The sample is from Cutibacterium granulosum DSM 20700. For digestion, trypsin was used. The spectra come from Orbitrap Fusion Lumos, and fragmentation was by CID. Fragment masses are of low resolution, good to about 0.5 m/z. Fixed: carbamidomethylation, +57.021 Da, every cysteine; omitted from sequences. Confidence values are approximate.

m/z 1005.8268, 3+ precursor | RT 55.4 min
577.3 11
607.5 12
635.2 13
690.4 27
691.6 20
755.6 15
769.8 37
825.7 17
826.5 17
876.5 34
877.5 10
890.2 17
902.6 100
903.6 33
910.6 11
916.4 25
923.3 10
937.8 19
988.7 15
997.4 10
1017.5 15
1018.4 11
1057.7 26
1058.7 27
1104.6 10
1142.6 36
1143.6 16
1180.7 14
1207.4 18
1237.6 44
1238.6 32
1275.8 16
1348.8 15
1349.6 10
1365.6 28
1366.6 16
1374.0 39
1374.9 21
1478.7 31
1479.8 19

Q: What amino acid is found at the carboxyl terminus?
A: That is arginine (R).

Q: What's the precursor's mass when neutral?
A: Computed: 3014.459 Da. Method: (m/z − 1.00728) × 3.

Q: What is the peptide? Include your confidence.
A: GLVPVHSADEHPQAVIQGYDPDIEWSR
Estimated confidence: 0.99

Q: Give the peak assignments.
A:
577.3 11 y4
607.5 12 ?
635.2 13 ?
690.4 27 y5
691.6 20 ?
755.6 15 ?
769.8 37 b15(2+)
825.7 17 ?
826.5 17 ?
876.5 34 b9
877.5 10 b9+i
890.2 17 b17(2+)
902.6 100 y7
903.6 33 y7+i
910.6 11 ?
916.4 25 y24(3+)
923.3 10 ?
937.8 19 y16(2+)
988.7 15 ?
997.4 10 ?
1017.5 15 y8
1018.4 11 y8+i
1057.7 26 b20(2+)
1058.7 27 ?
1104.6 10 ?
1142.6 36 b11
1143.6 16 b11+i
1180.7 14 y9
1207.4 18 y21(2+)
1237.6 44 y10
1238.6 32 y10+i
1275.8 16 y22(2+) or b24-H2O(2+)
1348.8 15 ?
1349.6 10 ?
1365.6 28 y11
1366.6 16 y11+i
1374.0 39 y24(2+)
1374.9 21 ?
1478.7 31 y12
1479.8 19 ?